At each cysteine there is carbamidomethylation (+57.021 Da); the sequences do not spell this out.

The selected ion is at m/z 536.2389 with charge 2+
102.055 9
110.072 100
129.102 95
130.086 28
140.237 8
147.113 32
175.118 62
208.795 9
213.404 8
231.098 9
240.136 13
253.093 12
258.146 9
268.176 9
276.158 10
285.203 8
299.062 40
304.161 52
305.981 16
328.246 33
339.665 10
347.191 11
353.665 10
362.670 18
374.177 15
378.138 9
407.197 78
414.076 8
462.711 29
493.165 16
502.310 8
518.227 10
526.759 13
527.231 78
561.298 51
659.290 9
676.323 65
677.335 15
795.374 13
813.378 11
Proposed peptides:
1. EEHDKEER: almost certain
Mass error: +0.4 ppm; Bond coverage: 5 of 7; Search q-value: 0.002
Interpreted peaks: y1 175.118, y2 304.161, y4 561.298, y5 676.323, y6 813.378, y6 2+ 407.197, y5-NH3 659.290, y6-H2O 795.374, y7-H2O 2+ 462.711, b3-H2O 378.138, b4-H2O 493.165, a1 102.055, a2 231.098, p-H2O 2+ 527.231, int(KE-H2O) 240.136, int(HD) 253.093, int(KE) 258.146, imm H 110.072

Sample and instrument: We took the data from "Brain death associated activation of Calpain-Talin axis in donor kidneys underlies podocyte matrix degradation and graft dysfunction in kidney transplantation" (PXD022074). Source species: Homo sapiens. The sample: run type: fraction series; material: kidney cortex biopsy, pooled; fraction: gel slice 10. Cleavage enzyme: trypsin. The instrument in this experiment was Q Exactive HF.